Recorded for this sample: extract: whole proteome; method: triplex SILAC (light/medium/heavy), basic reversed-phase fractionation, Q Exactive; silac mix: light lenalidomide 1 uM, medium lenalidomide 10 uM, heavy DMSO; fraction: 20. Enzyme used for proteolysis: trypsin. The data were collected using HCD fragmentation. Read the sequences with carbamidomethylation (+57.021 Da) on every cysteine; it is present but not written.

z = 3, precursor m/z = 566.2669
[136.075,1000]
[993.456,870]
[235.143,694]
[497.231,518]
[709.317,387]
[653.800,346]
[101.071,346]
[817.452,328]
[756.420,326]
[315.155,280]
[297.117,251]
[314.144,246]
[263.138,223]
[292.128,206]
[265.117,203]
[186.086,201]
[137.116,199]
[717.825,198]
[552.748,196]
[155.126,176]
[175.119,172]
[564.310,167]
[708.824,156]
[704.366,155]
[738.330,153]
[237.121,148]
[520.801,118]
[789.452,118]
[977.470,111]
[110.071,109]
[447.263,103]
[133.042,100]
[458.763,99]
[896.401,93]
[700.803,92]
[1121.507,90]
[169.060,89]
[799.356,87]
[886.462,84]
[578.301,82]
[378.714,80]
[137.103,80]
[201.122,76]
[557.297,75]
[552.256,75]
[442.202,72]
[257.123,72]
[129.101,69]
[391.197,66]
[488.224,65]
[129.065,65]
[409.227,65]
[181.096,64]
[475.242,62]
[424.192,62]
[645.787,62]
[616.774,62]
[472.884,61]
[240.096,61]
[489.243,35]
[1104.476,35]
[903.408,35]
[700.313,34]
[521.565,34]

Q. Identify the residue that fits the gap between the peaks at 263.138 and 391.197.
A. The distance between the peaks is 128.059, which fits the residue mass of glutamine (Q), 128.059.

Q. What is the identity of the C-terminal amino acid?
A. R, that is, arginine.

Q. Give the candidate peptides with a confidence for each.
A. VYQGQQPGTCMGSKR
Posterior probability: 99%
Could also be: n/a

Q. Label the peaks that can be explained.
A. 101.071: Q immonium; 133.042: C(cam) immonium; 136.075: Y immonium; 175.119: y1; 186.086: internal QG; 235.143: a2; 257.123: internal QQ; 263.138: b2; 292.128: internal YQ; 314.144: internal QGQ; 391.197: b3; 442.202: internal QGQQ; 447.263: y4; 488.224: y9-H2O++; 497.231: y9++; 552.256: y10-H2O++; 552.748: y10-NH3++; 578.301: y5; 616.774: y11-NH3++; 653.800: y12++; 708.824: y13-H2O++; 709.317: y13-NH3++; 717.825: y13++; 738.330: y6; 799.356: y14++; 896.401: y8; 993.456: y9; 1104.476: y10-NH3; 1121.507: y10

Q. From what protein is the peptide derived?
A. Adenine DNA glycosylase (MUTYH, Q9UIF7), residues 493 to 507.

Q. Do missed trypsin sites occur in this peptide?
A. Number missed: 1, directly after K14.